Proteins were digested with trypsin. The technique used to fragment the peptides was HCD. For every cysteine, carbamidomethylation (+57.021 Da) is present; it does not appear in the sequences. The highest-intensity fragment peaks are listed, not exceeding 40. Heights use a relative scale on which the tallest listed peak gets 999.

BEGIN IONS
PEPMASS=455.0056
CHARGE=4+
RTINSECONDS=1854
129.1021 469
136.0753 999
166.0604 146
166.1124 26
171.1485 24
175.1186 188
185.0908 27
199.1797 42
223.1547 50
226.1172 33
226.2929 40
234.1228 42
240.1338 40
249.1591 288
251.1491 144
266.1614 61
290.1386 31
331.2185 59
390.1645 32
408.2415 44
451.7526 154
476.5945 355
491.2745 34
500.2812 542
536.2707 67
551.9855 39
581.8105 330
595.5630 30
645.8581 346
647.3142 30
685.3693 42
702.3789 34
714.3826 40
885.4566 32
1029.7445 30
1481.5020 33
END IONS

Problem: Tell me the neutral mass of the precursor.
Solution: Evaluating 4 × (m/z − 1.00728) gives 1815.993 Da.

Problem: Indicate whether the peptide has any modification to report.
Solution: No modification to report.

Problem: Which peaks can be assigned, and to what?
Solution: 175.1186 y1 | 331.2185 y2 | 166.1124 y2++ | 702.3789 y5 | 408.2415 y6++ | 451.7526 y7++ | 500.2812 y8++ | 581.8105 y9++ | 645.8581 y10++ | 714.3826 y11++ | 476.5945 y11+++ | 551.9855 y13+++ | 685.3693 y5-NH3 | 491.2745 y8-H2O++ | 249.1591 a2 | 185.0908 int. PS | 223.1547 int. IH-CO | 251.1491 int. IH | 266.1614 int. HK | 136.0753 immonium Y

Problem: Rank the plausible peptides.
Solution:
1) YIIHKYPSLELERR - 0.99

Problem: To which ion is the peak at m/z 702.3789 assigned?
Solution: The peak at m/z 702.3789 is assigned to y5, which represents the last 5 residues (ELERR), charge 1+.

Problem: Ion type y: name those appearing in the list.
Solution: y1, y2, y5, y6, y7, y8, y9, y10, y11 and y13.

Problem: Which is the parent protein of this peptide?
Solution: Heterochromatin protein 1-binding protein 3 (HP1BP3, Q5SSJ5), residues 186 to 199.